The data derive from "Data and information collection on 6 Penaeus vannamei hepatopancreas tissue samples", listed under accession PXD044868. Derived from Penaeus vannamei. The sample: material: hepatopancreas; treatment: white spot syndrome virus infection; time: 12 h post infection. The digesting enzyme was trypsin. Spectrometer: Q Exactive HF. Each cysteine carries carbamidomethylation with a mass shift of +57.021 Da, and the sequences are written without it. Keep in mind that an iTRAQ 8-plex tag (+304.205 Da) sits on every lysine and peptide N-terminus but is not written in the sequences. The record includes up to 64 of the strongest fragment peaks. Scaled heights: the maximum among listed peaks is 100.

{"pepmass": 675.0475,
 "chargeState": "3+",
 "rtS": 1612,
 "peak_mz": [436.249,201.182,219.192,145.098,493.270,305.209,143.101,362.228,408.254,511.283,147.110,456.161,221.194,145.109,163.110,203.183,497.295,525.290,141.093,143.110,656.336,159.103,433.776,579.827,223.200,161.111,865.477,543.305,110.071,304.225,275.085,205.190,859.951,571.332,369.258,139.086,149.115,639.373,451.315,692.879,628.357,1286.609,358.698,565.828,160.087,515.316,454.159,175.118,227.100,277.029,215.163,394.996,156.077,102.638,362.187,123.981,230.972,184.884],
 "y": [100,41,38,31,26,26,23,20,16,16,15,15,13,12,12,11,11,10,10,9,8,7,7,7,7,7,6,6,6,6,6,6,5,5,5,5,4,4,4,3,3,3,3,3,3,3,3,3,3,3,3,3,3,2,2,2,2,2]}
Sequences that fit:
* KEYEPEMGK (confidence 0.80)
Peak identities: 305.209: whole tag, 369.258: b1^2, 433.776: b2^2, 451.315: y1, 515.316: b3^2, 571.332: b4-17^2, 579.827: b4^2, 628.357: b5^2, 639.373: y3, 692.879: b6^2, 865.477: y5, 1286.609: y8